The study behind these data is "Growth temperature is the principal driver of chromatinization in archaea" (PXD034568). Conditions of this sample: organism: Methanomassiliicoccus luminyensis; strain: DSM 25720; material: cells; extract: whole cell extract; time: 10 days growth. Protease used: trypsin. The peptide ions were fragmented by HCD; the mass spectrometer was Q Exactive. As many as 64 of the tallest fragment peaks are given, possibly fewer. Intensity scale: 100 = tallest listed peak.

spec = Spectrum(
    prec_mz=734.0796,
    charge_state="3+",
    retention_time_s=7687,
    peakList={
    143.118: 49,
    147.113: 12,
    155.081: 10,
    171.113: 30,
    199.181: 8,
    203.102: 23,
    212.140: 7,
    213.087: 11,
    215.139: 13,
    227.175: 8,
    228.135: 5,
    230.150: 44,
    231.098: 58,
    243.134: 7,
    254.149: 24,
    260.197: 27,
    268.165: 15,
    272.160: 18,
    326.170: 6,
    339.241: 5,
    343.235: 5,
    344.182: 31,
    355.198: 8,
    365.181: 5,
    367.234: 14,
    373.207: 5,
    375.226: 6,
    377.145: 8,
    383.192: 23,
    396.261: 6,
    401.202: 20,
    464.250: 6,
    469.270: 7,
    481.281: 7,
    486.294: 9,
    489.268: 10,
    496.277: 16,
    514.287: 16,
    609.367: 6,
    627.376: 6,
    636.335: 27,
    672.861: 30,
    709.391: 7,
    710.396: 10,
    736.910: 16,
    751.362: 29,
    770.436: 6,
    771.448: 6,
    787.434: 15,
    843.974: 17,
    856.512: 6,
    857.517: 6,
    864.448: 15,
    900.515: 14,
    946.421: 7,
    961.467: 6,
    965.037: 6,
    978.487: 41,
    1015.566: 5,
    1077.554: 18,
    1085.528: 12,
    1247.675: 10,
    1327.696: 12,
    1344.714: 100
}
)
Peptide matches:
1. GITEIITKPGLVNLDFNDIK (confidence 99%)
Elemental formula: C100H166N24O31
Calculated mass: 2199.2151 Da
Precursor mass error: +0.9 ppm
Precursor neutral mass: 2199.217 Da
Residues the ladder does not order: G1-I2, G10-L11
Annotated peaks: a2 = 143.118, y1 = 147.113, int(PG) = 155.081, b2 = 171.113, int(II-CO) = 199.181, int(TE-CO) = 203.102, int(TK-H2O) = 212.140, int(TE-H2O) = 213.087, int(IT) = 215.139, int(II) = 227.175, int(NL) = 228.135, int(TK) = 230.150, int(TE) = 231.098, int(EI) = 243.134, b3-H2O = 254.149, y2 = 260.197, int(PGL) = 268.165, b3 = 272.160, int(ITE-H2O) = 326.170, int(ITK) = 343.235, int(ITE) = 344.182, int(PGLV) = 367.234, a4 = 373.207, y3 = 375.226, int(DFN) = 377.145, b4-H2O = 383.192, int(KPGL) = 396.261, b4 = 401.202, int(PGLVN) = 481.281, a5 = 486.294, y4 = 489.268, b5-H2O = 496.277, b5 = 514.287, b6-H2O = 609.367, b6 = 627.376, y5 = 636.335, y12++ = 672.861, y13++ = 736.910, y6 = 751.362, y14++ = 787.434, y15++ = 843.974, b8 = 856.512, b8 iso1 = 857.517, y7 = 864.448, y16++ = 900.515, y8-NH3 = 961.467, y17++ = 965.037, y8 = 978.487, y18++ = 1015.566, y9 = 1077.554, y11 = 1247.675, y12-NH3 = 1327.696, y12 = 1344.714